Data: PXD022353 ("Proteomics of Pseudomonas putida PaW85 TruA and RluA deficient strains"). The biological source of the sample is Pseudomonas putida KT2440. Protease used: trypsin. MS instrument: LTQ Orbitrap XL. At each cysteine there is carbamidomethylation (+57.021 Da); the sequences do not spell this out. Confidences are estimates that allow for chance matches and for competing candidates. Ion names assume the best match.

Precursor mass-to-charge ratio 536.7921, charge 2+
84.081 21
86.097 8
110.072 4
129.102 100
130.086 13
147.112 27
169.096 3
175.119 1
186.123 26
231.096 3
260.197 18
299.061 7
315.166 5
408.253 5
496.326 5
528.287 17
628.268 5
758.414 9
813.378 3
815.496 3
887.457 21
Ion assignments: 147.112 = y1 +K | 260.197 = y2 +L | 496.326 = y4 +HV | 758.414 = y6 +FD | 887.457 = y7 +E | 186.123 = b2 +GK | 315.166 = b3 +E | 813.378 = b7 | 129.102 = y1-H2O | 130.086 = y1-NH3 | 169.096 = b2-NH3 | 528.287 = parent-NH3 2+ | 84.081 = imm. K-NH3 | 86.097 = imm. L/I | 110.072 = imm. H
Top candidate: GKEFDHVLK
Reliability: 99%
Modified residues: none; Chemical formula: C49H77N13O14; Monoisotopic mass: 1071.5713 Da; Bonds covered: 5 of 8; Protein match: Aspartate ammonia-lyase (aspA, Q88C45); Neutral mass: 1071.570 Da; Residues whose order the peaks leave open: G1-K2, F4-D5, H6-V7